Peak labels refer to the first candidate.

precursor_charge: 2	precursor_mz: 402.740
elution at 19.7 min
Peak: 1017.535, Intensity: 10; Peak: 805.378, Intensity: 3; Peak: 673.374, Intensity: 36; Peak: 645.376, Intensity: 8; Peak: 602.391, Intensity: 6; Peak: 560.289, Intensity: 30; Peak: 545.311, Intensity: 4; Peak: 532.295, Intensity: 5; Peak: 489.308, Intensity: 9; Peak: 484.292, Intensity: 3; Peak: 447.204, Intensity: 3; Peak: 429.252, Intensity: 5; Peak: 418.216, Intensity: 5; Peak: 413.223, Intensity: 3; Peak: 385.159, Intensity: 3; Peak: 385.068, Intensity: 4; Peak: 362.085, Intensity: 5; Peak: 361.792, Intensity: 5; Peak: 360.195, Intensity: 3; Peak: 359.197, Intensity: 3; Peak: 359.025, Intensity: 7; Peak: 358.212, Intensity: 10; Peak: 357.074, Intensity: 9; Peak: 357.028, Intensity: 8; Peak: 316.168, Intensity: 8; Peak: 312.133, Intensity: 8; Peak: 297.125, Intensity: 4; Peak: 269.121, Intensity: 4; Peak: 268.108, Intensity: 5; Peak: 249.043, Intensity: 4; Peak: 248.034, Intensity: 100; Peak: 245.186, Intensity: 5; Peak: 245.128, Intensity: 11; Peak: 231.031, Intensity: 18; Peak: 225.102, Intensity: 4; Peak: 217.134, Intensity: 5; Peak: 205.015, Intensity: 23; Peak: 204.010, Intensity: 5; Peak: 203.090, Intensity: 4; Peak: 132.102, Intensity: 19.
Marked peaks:
132.102: y1 +L
245.186: y2 +L
489.308: y4 +PF
602.391: y5 +L
316.168: b3 +AML
413.223: b4 +P
560.289: b5 +F
673.374: b6 +L
532.295: a5
645.376: a6
358.212: int. LPF
Peptide call: AMLPFLL, probability 0.98
Modified residues: none | Chemical formula: C40H65N7O8S | Calculated mass: 803.4615 Da | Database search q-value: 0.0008 | Organism: Trypanosoma brucei | Order not fixed by the main ion series: A1-M2

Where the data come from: Species: Trypanosoma brucei. Sample details: strain: procyclic form; material: cells; genotype: N-terminal BioID2 fusion of TbUnc119 (3HA-BioID2-TbUnc119), cumate-inducible; treatment: proximity biotinylation bait: TbUnc119; extract: streptavidin affinity-purified biotinylated proteins, on-bead trypsin digest. Peptides were produced with trypsin as the protease. Measured on TripleTOF 5600.